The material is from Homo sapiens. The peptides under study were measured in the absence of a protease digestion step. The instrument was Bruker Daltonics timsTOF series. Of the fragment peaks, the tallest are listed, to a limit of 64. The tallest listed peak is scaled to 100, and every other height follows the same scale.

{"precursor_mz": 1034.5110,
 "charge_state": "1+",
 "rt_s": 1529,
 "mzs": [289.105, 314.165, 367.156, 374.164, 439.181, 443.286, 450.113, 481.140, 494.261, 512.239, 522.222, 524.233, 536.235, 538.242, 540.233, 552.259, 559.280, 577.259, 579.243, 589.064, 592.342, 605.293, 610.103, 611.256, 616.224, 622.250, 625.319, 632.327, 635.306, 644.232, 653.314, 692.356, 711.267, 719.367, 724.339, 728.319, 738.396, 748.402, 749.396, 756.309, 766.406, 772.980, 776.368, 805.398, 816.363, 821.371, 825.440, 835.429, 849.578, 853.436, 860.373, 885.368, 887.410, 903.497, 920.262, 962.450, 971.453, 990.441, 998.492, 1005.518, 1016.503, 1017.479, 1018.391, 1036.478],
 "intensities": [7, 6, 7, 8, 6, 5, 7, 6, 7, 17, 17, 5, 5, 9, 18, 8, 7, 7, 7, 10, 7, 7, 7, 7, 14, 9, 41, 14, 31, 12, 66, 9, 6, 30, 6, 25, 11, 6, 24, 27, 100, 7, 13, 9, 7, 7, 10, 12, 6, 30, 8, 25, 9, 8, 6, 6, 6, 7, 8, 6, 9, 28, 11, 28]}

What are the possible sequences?
ESVSHLISY
Estimated confidence: 0.99

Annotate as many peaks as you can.
a5 (512.239), b5-H2O (522.222), b5 (540.233), a6 (625.319), y5 (632.327), b6-H2O (635.306), b6 (653.314), y6 (719.367), a7 (738.396), b7-H2O (748.402), b7 (766.406), a8 (825.440), b8-H2O (835.429), b8 (853.436), prec-H2O (1016.503), prec-NH3 (1017.479)

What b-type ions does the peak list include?
b5, b6, b7 and b8.

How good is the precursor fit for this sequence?
The error is -4.2 ppm, given a calculated m/z of 1034.5153.

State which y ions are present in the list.
y5 and y6.

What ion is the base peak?
m/z 766.406 corresponds to b7, i.e. the first 7 residues (ESVSHLI), charge 1+.